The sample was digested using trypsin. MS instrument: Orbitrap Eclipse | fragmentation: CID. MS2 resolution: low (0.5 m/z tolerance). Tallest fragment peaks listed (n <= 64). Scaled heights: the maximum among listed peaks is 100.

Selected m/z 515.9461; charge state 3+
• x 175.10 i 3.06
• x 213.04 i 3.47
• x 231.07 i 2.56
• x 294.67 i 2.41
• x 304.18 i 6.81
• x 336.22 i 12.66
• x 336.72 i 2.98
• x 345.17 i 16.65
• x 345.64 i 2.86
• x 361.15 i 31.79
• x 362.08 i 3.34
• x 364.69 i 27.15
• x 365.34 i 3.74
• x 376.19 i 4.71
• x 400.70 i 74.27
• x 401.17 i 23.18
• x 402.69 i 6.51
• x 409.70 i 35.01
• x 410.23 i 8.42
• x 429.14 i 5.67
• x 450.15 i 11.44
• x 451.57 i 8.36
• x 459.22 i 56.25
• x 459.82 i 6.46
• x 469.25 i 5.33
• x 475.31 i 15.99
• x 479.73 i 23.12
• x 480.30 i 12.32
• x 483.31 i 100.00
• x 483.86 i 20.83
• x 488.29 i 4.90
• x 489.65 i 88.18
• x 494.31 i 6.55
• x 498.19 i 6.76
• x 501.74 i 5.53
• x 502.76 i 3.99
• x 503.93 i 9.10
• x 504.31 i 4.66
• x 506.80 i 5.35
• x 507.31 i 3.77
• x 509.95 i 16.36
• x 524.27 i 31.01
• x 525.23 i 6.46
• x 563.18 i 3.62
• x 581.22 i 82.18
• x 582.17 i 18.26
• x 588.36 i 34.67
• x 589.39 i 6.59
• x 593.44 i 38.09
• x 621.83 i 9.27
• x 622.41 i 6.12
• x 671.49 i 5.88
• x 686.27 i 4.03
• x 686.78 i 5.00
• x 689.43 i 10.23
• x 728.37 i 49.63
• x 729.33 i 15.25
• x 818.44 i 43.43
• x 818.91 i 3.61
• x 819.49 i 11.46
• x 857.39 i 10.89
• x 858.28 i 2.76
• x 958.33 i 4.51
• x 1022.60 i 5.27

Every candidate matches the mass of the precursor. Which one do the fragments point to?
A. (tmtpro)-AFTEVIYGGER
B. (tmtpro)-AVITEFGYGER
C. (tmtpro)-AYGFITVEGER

B fits best. b and y ions matched to peaks: 5 for A, 17 for B and 10 for C.

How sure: near certain, 99%
Identified fragments: 175.10 is y(1), 304.18 is y(2), 345.17 is b(4) 2+, 361.15 is y(3), 362.08 is y(3) iso1, 364.69 is y(6) 2+, 376.19 is b(1), 400.70 is b(5)-H2O 2+, 409.70 is b(5) 2+, 429.14 is y(7) 2+, 475.31 is b(2), 479.73 is y(8) 2+, 483.31 is b(6) 2+, 509.95 is p-H2O 3+, 524.27 is y(4), 525.23 is y(4) iso1, 563.18 is y(5)-H2O, 581.22 is y(5), 582.17 is y(5) iso1, 588.36 is b(3), 589.39 is b(3) iso1, 593.44 is b(8) 2+, 621.83 is b(9) 2+, 671.49 is b(4)-H2O, 689.43 is b(4), 728.37 is y(6), 729.33 is y(6) iso1, 818.44 is b(5), 857.39 is y(7), 858.28 is y(7) iso1, 958.33 is y(8), 1022.60 is b(7)